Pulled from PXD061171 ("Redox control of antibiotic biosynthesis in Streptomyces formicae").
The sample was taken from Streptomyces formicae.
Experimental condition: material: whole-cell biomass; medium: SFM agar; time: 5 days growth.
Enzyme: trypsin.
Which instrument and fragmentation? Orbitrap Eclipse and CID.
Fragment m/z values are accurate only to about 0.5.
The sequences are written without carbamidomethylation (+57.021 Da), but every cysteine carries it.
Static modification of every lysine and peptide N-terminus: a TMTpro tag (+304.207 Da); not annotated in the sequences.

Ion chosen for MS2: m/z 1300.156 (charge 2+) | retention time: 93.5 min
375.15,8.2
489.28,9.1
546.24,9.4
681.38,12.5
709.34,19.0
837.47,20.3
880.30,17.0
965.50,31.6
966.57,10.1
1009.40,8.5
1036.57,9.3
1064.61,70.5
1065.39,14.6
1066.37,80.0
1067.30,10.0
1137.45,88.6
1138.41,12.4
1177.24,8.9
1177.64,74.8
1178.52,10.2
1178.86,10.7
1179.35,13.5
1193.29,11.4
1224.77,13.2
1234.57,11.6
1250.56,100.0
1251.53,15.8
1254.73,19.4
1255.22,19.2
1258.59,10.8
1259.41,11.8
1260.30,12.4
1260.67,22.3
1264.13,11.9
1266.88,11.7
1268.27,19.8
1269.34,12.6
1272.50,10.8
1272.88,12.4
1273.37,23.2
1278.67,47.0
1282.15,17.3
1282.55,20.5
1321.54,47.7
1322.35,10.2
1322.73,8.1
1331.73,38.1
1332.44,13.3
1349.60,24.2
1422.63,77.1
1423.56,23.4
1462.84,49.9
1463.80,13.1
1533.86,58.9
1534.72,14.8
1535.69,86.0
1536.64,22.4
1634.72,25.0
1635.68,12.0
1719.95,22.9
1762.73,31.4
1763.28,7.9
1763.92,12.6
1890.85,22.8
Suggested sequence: ALGYQQVLTALAGECTEDEAR
Confidence: confident
Mods: only the fixed ones
Theoretical neutral mass: 2598.2920 Da
Bonds covered: 14 of 20
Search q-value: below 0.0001
Protein: tRNA dimethylallyltransferase (miaA, A0A291QHE3)
Location: 241-261
Residues the ladder does not order: A1-L2, C15-D18, E19-R21
Ions assigned: 375.15 y3; 489.28 b2; 546.24 b3; 681.38 a4; 709.34 b4; 837.47 b5; 880.30 y7; 965.50 b6; 966.57 b6 M+1; 1009.40 y8; 1036.57 a7; 1064.61 b7; 1066.37 y9; 1067.30 y9 M+1; 1137.45 y10; 1138.41 y10 M+1; 1177.64 b8; 1178.52 b8 M+1; 1250.56 y11; 1251.53 y11 M+1; 1260.67 b9-H2O; 1278.67 b9; 1321.54 y12; 1322.35 y12 M+1; 1331.73 b10-H2O; 1349.60 b10; 1422.63 y13; 1423.56 y13 M+1; 1462.84 b11; 1463.80 b11 M+1; 1533.86 b12; 1534.72 b12 M+1; 1535.69 y14; 1536.64 y14 M+1; 1634.72 y15; 1635.68 y15 M+1; 1719.95 b14; 1762.73 y16; 1890.85 y17